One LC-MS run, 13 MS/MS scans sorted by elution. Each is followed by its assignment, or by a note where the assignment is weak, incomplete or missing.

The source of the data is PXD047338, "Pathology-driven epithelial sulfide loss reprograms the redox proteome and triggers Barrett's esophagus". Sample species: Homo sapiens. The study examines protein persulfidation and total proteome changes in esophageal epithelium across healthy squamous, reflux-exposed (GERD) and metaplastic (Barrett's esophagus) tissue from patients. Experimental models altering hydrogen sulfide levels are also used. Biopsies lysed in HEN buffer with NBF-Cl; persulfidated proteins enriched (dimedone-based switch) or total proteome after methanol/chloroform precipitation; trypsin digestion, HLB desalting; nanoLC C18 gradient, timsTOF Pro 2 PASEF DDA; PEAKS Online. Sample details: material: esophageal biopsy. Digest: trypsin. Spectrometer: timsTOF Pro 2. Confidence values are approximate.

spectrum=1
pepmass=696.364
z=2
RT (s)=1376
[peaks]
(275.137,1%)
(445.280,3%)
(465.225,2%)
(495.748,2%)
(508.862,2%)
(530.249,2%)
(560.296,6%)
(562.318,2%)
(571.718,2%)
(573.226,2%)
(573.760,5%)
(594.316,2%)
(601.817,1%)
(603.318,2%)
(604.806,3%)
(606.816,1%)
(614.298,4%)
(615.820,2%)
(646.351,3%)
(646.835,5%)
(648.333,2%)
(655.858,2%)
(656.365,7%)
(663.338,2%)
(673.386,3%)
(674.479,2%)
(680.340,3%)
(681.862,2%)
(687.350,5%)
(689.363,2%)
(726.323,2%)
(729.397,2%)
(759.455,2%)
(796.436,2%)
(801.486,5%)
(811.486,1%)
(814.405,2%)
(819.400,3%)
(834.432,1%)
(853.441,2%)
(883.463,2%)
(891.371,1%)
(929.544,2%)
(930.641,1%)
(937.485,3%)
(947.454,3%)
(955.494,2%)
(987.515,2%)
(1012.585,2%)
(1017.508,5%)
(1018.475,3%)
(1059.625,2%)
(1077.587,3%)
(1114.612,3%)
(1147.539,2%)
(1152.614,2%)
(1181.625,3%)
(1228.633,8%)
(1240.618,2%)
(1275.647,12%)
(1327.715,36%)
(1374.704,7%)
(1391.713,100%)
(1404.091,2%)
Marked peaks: y(4) (445.280), y(5) (560.296), y(6) (673.386), y(7) (801.486), y(8) (929.544), y(10)^2+ (603.318), y(11)^2+ (646.835), b(8) (947.454), b(9) (1018.475), y(6)-NH3 (656.365), y(9)-CH4SO (1012.585), y(10)-H2O^2+ (594.316), y(11)-NH3 (1275.647), b(5)-H2O (573.226), b(7)-H2O (814.405), b(8)-H2O^2+ (465.225), b(11)-CH4SO (1181.625), b(11)-H2O^2+ (614.298), prec-H2O^2+ (687.350)
Assignment: VSEM(ox)QKLDAQVK
Est. probability: 0.99
Could also be: none found
Mods: oxidation on M4
Formula: C58H102N16O21S
Monoisotopic mass: 1390.7126 Da
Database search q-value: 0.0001
Protein's organism: Homo sapiens

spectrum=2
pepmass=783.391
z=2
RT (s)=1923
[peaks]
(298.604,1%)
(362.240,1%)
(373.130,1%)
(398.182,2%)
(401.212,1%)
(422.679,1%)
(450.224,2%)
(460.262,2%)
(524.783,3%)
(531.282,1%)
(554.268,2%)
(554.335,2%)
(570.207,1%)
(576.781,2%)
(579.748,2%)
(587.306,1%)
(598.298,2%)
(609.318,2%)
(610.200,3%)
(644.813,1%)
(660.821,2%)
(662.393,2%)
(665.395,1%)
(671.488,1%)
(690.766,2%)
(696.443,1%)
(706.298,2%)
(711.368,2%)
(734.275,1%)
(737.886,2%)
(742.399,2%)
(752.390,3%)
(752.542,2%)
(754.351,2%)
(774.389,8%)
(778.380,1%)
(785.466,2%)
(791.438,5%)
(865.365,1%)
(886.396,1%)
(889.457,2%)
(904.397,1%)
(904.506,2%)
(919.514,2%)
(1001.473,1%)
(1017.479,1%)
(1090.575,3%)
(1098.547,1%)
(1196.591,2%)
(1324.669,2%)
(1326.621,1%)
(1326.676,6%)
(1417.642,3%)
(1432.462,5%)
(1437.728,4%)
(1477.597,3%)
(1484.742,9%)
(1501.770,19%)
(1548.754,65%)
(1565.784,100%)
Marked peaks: y(4) (450.224), y(6) (662.393), y(7) (791.438), y(8) (919.514), y(8)^2+ (460.262), y(9)^2+ (524.783), y(10)^2+ (598.298), y(12) (1437.728), b(7) (904.397), b(8) (1017.479), y(5)-H2O (531.282), b(6)-CH4SO (711.368), b(7)-H2O (886.396), b(9)-H2O (1098.547), prec-H2O^2+ (774.389), prec (1565.784)
Assignment: QLEM(ox)EKEIVSSTR
Est. probability: 0.90
Could also be: none found
Mods: oxidation on M4
Formula: C64H112N18O25S
Monoisotopic mass: 1564.7767 Da
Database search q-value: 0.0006
Protein's organism: Homo sapiens

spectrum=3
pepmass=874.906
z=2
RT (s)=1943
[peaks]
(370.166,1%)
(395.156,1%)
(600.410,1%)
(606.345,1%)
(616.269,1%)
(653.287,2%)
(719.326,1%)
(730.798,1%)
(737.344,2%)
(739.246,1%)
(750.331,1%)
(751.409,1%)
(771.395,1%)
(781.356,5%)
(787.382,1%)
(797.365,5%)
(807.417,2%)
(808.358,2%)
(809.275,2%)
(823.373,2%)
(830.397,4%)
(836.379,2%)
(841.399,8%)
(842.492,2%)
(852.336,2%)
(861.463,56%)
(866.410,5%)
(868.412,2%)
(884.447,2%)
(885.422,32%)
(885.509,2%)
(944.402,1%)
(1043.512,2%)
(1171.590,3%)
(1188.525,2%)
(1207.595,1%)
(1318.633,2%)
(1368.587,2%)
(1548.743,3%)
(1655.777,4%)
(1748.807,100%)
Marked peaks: y(10) (1171.590), y(11) (1318.633), y(13) (1548.743), b(12) (1368.587), b(11)-NH3 (1188.525), prec-NH3^2+ (866.410), prec (1748.807)
Assignment: EAETFKEQGNAYYAK
Est. probability: 0.90
Could also be: none found
Mods: none
Formula: C78H113N19O27
Monoisotopic mass: 1747.8053 Da
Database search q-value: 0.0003
Protein's organism: Homo sapiens

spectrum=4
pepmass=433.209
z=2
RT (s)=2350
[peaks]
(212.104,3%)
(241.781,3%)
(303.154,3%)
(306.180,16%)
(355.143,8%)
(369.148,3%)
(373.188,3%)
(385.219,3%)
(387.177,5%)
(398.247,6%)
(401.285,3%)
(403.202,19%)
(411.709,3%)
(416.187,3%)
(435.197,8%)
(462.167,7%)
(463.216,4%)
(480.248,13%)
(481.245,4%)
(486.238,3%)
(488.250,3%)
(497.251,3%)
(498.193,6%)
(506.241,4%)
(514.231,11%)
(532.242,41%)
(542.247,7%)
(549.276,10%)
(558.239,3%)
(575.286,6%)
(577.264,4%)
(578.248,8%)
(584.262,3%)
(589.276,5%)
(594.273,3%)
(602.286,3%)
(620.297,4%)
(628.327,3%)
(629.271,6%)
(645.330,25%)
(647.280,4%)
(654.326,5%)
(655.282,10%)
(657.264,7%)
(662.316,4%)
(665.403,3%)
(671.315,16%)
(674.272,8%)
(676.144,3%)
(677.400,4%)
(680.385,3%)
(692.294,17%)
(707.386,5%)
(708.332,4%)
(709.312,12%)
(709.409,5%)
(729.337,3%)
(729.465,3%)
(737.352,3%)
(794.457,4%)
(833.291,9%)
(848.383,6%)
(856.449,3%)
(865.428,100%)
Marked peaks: y(5) (532.242), y(6) (645.330), b(6) (577.264), y(5)-H2O (514.231), b(4)-H2O (373.188), b(7)-NH3 (674.272), a(3) (306.180)
Assignment: GYLGGENR
Est. probability: 0.90
Could also be: none found
Mods: none
Formula: C36H56N12O13
Monoisotopic mass: 864.4090 Da
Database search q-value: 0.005
Protein's organism: Homo sapiens

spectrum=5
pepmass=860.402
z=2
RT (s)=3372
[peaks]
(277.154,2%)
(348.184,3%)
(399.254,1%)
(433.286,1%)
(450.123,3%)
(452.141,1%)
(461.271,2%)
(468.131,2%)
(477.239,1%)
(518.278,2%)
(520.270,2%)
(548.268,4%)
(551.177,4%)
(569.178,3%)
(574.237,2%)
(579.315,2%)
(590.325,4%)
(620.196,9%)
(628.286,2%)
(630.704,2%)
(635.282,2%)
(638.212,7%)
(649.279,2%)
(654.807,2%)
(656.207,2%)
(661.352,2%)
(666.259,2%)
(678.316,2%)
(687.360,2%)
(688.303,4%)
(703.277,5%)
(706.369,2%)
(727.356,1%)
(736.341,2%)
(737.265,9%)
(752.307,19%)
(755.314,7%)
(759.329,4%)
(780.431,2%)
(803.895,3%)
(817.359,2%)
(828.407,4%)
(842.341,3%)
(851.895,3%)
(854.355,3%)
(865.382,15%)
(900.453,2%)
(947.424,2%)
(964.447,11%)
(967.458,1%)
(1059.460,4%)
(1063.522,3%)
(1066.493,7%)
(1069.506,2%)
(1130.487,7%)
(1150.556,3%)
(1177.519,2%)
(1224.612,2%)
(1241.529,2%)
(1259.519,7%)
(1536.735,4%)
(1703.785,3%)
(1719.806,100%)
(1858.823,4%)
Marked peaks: y(4) (574.237), y(5) (703.277), y(8) (1059.460), y(9) (1130.487), y(10) (1259.519), b(3) (348.184), b(4) (461.271), b(5) (590.325), b(6) (661.352), y(10)-H2O (1241.529), y(12)-H2O^2+ (759.329), prec-NH3^2+ (851.895)
Assignment: IAYLEAENLEM(ox)HDR
Est. probability: 0.90
Could also be: none found
Mods: oxidation on M11
Formula: C73H114N20O26S
Monoisotopic mass: 1718.7934 Da
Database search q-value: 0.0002
Protein's organism: Homo sapiens

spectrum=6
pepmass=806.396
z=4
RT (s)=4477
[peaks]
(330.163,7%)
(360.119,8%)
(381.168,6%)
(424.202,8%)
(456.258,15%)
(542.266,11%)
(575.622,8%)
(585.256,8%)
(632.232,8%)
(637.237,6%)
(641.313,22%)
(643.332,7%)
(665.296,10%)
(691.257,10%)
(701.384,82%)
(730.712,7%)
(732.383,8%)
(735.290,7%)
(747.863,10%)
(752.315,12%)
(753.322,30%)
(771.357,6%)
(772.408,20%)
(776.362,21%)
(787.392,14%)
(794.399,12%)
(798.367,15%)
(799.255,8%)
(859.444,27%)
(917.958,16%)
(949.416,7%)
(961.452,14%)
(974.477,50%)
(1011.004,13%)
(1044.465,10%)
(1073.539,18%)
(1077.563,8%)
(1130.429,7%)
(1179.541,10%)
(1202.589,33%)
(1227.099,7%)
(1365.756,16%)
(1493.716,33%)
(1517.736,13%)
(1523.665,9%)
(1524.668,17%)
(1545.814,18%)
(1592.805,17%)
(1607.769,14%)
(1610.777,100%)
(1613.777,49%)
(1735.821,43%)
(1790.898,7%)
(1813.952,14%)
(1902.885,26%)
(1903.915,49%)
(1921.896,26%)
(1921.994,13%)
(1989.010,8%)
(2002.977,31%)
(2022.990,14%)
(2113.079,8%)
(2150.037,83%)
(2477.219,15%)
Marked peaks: y(7) (701.384), y(8) (772.408), y(9) (859.444), y(10) (974.477), y(11) (1073.539), y(12) (1202.589), b(6) (752.315), b(13) (1493.716), b(15) (1607.769), b(16) (1735.821), b(17)^2+ (917.958), b(18) (1921.896), b(18)^2+ (961.452), b(18)^3+ (641.313), b(19)^2+ (1011.004), b(20) (2150.037), b(6)-NH3 (735.290), b(18)-H2O (1903.915), b(19)-H2O (2002.977), int(EIS) (330.163)
Assignment: NHEEEISTLRGQVGGQVSVEVDSAPGTDLAK
Est. probability: 0.90
Could also be: none found
Mods: none
Formula: C134H220N40O52
Monoisotopic mass: 3221.5800 Da
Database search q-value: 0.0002
Protein's organism: Homo sapiens

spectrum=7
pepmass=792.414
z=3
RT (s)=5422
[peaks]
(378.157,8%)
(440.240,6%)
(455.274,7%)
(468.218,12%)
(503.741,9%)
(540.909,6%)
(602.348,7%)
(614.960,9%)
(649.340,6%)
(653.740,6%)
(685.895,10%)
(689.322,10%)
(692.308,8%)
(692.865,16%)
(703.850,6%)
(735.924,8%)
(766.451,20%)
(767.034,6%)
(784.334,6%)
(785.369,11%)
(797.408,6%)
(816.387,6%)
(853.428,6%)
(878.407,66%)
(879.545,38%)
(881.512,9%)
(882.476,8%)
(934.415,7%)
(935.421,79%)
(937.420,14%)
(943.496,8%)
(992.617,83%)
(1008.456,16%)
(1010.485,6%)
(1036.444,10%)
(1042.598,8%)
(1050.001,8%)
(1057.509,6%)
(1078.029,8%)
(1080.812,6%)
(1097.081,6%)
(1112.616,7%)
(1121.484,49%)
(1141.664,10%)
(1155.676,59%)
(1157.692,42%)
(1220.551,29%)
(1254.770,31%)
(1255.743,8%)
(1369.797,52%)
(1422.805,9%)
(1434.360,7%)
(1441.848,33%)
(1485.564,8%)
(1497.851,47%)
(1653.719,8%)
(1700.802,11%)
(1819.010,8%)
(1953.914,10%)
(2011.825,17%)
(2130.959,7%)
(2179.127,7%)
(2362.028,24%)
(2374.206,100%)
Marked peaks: y(7) (878.407), y(8) (935.421), y(8)^2+ (468.218), y(9)^2+ (503.741), y(10) (1121.484), y(11) (1220.551), y(12)^2+ (692.308), b(4) (455.274), b(7) (766.451), b(8) (879.545), b(9) (992.617), b(10) (1155.676), b(11) (1254.770), b(12) (1369.797), b(14) (1497.851), y(15)-NH3^2+ (853.428), b(13)-H2O (1422.805)
Assignment: RIGQPTLLLYVDAGPETM(ox)TQR
Est. probability: 0.90
Could also be: none found
Mods: oxidation on M18
Formula: C103H171N29O33S
Monoisotopic mass: 2374.2315 Da
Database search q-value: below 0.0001
Protein's organism: Homo sapiens

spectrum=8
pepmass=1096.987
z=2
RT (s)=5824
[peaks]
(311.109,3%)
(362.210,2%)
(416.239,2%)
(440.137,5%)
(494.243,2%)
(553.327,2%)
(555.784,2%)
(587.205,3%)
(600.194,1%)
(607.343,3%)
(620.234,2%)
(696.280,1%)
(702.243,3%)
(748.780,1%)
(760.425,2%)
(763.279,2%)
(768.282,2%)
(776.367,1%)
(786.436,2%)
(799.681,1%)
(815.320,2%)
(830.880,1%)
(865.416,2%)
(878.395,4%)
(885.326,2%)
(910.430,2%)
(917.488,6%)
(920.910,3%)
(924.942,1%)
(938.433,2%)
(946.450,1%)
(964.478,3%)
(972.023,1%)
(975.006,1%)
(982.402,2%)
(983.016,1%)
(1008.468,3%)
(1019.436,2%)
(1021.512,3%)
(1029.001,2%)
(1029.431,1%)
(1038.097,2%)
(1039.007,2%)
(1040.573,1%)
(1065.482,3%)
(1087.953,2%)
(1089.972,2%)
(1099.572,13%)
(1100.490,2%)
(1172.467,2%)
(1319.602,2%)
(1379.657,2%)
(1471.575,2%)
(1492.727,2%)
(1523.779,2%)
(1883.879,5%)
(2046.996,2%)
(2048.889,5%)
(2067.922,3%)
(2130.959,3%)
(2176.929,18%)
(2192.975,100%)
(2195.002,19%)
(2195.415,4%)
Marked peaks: y(5) (607.343), y(8) (964.478), y(9) (1021.512), b(2) (311.109), b(4) (587.205), b(5) (702.243), b(6) (815.320), b(9) (1172.467), b(12) (1471.575), prec (2192.975)
Assignment: YM(ox)EFDLNNEGEIDLM(ox)SLK
Est. probability: 0.90
Could also be: none found
Mods: oxidation on M2 and oxidation on M15
Formula: C94H145N21O35S2
Monoisotopic mass: 2191.9653 Da
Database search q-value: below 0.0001
Protein's organism: Homo sapiens

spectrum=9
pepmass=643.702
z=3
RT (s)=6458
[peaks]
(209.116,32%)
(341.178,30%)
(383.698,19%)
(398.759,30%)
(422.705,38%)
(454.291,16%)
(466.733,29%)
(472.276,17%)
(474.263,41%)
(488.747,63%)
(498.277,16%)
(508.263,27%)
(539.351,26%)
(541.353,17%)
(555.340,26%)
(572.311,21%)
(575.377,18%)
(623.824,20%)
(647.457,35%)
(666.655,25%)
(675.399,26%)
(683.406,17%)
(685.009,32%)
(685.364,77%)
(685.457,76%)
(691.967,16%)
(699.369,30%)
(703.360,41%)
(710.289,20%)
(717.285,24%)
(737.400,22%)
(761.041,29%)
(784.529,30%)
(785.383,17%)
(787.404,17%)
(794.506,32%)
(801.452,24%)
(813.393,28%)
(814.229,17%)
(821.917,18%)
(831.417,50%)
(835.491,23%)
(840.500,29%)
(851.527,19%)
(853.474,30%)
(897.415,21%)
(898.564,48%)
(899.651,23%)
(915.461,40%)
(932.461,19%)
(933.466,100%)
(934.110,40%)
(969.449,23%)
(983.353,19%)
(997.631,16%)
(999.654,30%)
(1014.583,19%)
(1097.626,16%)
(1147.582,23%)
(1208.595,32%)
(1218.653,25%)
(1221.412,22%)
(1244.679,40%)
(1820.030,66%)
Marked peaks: y(6) (685.457), y(7) (784.529), y(8) (898.564), y(9) (997.631), b(7) (703.360), b(8) (831.417), b(9) (932.461), b(9)^2+ (466.733), y(5)-NH3 (555.340), b(8)-H2O (813.393)
Assignment: KTGLSSEQTVNVLAQILK
Est. probability: 0.90
Could also be: none found
Mods: none
Formula: C84H149N23O28
Monoisotopic mass: 1928.0942 Da
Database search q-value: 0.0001
Protein's organism: Homo sapiens

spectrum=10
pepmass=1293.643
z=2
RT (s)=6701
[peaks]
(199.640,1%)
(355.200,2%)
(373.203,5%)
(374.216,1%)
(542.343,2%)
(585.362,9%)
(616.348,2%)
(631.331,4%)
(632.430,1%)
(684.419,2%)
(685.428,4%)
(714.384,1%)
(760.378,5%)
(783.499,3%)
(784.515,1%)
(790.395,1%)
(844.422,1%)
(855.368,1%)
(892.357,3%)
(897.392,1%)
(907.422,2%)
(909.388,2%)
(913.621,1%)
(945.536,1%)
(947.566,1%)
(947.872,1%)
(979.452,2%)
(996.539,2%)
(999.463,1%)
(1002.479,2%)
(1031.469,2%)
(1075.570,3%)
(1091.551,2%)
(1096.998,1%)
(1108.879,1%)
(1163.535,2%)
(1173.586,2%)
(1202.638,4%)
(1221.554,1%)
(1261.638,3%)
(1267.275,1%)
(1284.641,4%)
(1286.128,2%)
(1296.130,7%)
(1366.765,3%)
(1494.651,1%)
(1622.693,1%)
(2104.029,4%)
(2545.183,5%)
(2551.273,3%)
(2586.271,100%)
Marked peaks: y(3) (373.203), y(5) (585.362), y(6) (684.419), y(7) (783.499), b(6) (760.378), b(7) (907.422), b(10) (1221.554), y(3)-H2O (355.200), b(12)-H2O (1494.651), prec-CH4SO^2+ (1261.638), prec-H2O^2+ (1284.641), prec (2586.271)
Assignment: LEQLFEM(ox)ADQYQYQVVLVEPK
Est. probability: 0.90
Could also be: none found
Mods: oxidation on M7
Formula: C118H180N26O37S
Monoisotopic mass: 2585.2723 Da
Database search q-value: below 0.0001
Protein's organism: Homo sapiens

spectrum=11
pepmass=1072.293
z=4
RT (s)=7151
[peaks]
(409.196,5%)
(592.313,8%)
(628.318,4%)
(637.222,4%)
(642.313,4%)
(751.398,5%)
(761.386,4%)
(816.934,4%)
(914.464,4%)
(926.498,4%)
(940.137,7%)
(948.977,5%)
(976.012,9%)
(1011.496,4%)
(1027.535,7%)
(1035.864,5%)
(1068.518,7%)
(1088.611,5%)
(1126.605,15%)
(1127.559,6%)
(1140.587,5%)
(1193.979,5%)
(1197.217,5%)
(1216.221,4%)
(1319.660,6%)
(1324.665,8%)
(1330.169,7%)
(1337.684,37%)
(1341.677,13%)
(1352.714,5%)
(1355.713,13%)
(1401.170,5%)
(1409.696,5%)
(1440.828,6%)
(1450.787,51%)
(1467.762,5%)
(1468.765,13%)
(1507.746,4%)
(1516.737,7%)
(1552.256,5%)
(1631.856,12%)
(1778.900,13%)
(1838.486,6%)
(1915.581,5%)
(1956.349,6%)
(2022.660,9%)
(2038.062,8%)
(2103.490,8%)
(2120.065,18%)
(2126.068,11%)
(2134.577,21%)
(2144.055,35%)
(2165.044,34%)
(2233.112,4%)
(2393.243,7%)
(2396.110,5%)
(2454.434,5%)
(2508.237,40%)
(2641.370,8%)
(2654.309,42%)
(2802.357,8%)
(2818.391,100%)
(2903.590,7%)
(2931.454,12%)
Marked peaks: y(18)^2+ (976.012), y(19) (2038.062), y(23) (2508.237), y(25) (2818.391), y(25)^2+ (1409.696), y(25)^3+ (940.137), y(26) (2931.454), y(27)^2+ (1516.737), y(27)^3+ (1011.496), y(28)^2+ (1552.256), b(9) (914.464), b(10) (1027.535), b(11) (1126.605), b(12)^2+ (592.313), b(14) (1355.713), b(16) (1631.856), b(17) (1778.900), b(23) (2393.243), y(24)-NH3^2+ (1319.660), y(25)-NH3^2+ (1401.170), y(27)-H2O^2+ (1507.746), b(14)-H2O (1337.684), b(15)-H2O (1450.787)
Assignment: TGVVKEGDQIVGATIYFDNLQSGEVTQLLNTM(ox)GHHTVGLK
Est. probability: 0.90
Could also be: none found
Mods: oxidation on M32
Formula: C187H301N51O62S
Monoisotopic mass: 4285.1689 Da
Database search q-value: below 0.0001
Protein's organism: Homo sapiens

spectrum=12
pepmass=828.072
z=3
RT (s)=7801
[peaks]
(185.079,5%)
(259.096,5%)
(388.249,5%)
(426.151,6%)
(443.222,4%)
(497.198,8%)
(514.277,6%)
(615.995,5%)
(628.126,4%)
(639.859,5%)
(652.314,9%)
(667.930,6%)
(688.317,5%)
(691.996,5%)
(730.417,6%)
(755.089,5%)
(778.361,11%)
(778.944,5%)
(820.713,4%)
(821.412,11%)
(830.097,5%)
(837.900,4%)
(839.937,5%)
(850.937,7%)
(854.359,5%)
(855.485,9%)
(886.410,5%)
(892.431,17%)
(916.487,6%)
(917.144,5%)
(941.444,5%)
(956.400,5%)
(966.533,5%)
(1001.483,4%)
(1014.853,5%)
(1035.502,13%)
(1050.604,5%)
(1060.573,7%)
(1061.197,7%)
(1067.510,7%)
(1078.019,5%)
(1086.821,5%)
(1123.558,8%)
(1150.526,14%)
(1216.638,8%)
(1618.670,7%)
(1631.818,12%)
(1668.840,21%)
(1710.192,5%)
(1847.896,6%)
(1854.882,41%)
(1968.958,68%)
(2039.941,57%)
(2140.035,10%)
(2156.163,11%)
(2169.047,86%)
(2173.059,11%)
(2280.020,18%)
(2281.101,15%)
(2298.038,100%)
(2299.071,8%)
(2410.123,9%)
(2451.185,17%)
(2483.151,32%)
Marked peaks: y(3) (388.249), y(18) (2039.941), y(19) (2169.047), y(20) (2298.038), b(4) (443.222), y(20)-H2O (2280.020)
Assignment: LAEEVPM(ox)DVASYLYTGDSHQLK
Est. probability: 0.35
Could also be: none of these (prob. 0.65)

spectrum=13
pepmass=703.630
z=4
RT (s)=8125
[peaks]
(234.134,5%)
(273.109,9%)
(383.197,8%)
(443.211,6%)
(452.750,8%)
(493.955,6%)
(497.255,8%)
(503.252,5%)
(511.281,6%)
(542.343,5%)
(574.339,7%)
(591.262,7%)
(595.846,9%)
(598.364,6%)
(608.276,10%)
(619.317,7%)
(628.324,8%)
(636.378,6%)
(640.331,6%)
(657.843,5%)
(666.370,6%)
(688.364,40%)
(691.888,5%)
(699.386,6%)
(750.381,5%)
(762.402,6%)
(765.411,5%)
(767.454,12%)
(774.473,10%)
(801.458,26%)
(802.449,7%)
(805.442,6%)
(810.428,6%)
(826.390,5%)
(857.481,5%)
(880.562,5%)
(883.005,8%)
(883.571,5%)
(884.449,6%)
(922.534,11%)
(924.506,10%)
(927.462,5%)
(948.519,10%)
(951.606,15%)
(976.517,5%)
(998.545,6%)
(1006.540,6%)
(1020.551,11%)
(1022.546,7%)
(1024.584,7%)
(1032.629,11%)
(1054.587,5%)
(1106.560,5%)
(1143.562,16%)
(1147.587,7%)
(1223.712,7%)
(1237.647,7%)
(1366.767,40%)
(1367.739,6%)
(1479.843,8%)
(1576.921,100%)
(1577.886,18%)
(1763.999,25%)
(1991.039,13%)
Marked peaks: y(8) (880.562), y(9) (951.606), y(13) (1366.767), y(14) (1479.843), y(14)^3+ (493.955), y(15) (1576.921), b(6) (688.364), b(7) (801.458), b(8) (948.519), y(6)-H2O (636.378), y(11)-H2O^2+ (595.846), b(12)-H2O^2+ (657.843), prec-NH3^4+ (699.386), int(LEM(ox)L) (503.252)
Assignment: KVALEM(ox)LFTGEPISAQEALLHGLLSK
Est. probability: 0.90
Could also be: none found
Mods: oxidation on M6
Formula: C127H211N31O38S
Monoisotopic mass: 2810.5252 Da
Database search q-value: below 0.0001
Protein's organism: Homo sapiens